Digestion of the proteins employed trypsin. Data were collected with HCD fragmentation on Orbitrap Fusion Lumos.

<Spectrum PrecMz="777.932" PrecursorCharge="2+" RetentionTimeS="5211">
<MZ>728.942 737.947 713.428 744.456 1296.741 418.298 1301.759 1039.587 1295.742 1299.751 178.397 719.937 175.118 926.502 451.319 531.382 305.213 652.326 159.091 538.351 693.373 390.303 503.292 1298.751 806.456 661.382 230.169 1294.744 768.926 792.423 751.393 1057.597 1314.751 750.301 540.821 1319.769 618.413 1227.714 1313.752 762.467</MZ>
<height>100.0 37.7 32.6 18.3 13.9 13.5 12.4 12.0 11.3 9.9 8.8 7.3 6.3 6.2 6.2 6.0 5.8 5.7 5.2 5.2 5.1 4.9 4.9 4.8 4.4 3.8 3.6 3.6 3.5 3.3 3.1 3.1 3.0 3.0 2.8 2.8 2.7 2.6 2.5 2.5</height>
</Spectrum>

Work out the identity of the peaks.
y1 +R = 175.12, y5 = 503.29, y7 +PL = 713.43, b1 +(+304.21)-I = 418.30, b2 +I = 531.38, b3 +S = 618.41, y10-H3PO4 = 926.50, y11-H3PO4 = 1039.59, b5-H3PO4 = 744.46, a1 = 390.30, precursor-H3PO4++ = 728.94, precursor-H2O++ = 768.93, intact tag = 305.21

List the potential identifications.
#1 (+304.21)-IISGS(+79.97)PLGSLAR	98%

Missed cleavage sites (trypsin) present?
Missed sites: 0.

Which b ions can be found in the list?
b1, b2 and b3.

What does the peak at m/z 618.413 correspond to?
You are looking at b3 at m/z 618.413, which corresponds to the first 3 residues (IIS), charge 1+.